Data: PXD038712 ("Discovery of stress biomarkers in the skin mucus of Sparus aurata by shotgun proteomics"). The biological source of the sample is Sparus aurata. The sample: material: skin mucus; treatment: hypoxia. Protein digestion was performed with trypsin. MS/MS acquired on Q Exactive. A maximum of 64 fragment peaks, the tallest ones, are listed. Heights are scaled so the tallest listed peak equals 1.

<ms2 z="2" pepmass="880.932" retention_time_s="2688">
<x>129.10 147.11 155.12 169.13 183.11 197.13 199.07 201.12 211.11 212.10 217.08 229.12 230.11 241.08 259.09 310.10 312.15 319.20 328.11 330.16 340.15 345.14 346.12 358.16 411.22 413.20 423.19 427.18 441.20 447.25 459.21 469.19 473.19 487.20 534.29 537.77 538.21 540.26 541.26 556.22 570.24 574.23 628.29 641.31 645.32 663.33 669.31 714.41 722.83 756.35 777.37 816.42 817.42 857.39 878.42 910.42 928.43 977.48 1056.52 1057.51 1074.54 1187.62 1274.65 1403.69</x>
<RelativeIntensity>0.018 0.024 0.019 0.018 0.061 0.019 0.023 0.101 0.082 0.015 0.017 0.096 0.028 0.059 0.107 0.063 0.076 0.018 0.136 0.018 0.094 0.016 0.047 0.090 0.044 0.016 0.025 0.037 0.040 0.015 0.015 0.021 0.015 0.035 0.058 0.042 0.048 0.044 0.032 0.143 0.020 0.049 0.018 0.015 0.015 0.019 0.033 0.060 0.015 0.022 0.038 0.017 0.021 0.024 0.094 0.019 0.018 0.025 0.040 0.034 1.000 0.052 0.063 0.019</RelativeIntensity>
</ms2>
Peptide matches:
- EVEESIPVTNESQTAK (confidence 99%)
PTMs: none
Elemental formula: C73H121N19O31
Calculated monoisotopic mass: 1759.8476 Da
Explained intensity: 80%
Backbone bonds with an ion: 13 of 15
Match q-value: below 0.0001
Organism: Sparus aurata
Ion assignments:
  129.10 y1-H2O
  147.11 y1
  169.13 PV-CO internal
  197.13 PV internal
  199.07 ES-H2O internal
  201.12 a2
  211.11 b2-H2O
  212.10 QT-H2O internal
  217.08 ES internal
  229.12 b2
  230.11 QT internal
  241.08 EE-H2O internal
  259.09 EE internal
  319.20 y3
  328.11 EES-H2O internal
  330.16 a3
  340.15 b3-H2O
  345.14 TNE internal
  346.12 EES internal
  358.16 b3
  447.25 y4
  459.21 a4
  469.19 b4-H2O
  487.20 b4
  534.29 y5
  537.77 y10(2+)
  541.26 PVTNE internal
  556.22 b5-H2O
  574.23 b5
  628.29 PVTNES internal
  645.32 y6-H2O
  663.33 y6
  669.31 b6-H2O
  777.37 y7
  878.42 y8
  977.48 y9
  1056.52 y10-H2O
  1057.51 y10-NH3
  1074.54 y10
  1187.62 y11
  1274.65 y12
  1403.69 y13